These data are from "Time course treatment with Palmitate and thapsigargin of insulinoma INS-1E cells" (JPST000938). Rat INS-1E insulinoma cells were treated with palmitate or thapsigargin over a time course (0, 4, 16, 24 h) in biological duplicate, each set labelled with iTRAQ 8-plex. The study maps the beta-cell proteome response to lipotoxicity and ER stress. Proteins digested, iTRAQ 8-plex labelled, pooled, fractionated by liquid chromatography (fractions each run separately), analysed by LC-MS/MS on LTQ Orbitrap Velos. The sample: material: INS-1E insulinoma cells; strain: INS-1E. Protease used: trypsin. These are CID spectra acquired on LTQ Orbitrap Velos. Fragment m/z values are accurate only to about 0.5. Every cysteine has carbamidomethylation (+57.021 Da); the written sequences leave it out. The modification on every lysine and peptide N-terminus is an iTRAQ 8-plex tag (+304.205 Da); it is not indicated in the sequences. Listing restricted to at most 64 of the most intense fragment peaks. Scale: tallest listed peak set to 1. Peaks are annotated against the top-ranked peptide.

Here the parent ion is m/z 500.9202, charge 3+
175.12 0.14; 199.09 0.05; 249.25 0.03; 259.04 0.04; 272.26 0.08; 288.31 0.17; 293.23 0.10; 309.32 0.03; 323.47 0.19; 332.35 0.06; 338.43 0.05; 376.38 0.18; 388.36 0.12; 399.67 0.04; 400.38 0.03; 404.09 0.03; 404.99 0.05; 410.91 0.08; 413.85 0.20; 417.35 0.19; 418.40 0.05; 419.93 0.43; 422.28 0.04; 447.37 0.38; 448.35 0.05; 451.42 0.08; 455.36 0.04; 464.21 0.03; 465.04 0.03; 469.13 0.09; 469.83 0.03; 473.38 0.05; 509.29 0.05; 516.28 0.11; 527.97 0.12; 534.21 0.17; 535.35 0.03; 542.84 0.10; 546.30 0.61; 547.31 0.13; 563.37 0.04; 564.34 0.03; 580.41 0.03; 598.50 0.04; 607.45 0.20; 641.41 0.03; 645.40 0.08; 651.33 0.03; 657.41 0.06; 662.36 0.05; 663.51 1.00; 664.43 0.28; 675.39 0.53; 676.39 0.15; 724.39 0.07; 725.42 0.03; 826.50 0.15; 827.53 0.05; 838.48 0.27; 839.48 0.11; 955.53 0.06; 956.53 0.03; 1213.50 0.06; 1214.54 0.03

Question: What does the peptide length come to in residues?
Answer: Length: 10 residues.

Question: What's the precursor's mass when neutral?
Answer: First m/z − 1.00728, then × 3: 1499.739 Da.

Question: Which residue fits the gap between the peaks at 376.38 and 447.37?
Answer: Peak-to-peak difference 70.99; matches alanine (A), residue mass 71.04.

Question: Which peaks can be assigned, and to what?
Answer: {"175.12": "y1 +R", "288.31": "y2 +I", "417.35": "y3 +E", "546.30": "y4 +E", "675.39": "y5 +E", "338.43": "y5²⁺", "838.48": "y6 +Y", "419.93": "y6²⁺", "527.97": "y8²⁺ +SE", "563.37": "y9²⁺ +A", "376.38": "b1 +A", "447.37": "b2 +A", "663.51": "b4 +SE", "826.50": "b5 +Y", "413.85": "b5²⁺", "955.53": "b6 +E", "542.84": "b7²⁺ +E", "1213.50": "b8 +E", "607.45": "b8²⁺", "400.38": "y3-NH3", "657.41": "y5-H2O", "410.91": "y6-H2O²⁺", "645.40": "b4-H2O", "598.50": "b8-H2O²⁺", "418.40": "y3 iso1", "448.35": "b2 iso1", "547.31": "y4 iso1", "664.43": "b4 iso1", "676.39": "y5 iso1", "827.53": "b5 iso1", "839.48": "y6 iso1", "956.53": "b6 iso1", "1214.54": "b8 iso1"}

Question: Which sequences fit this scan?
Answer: AASEYEEEIR
Conf.: 0.99
Other possibilities: none close

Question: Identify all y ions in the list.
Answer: y1, y2, y3, y4, y5, y6, y8 and y9.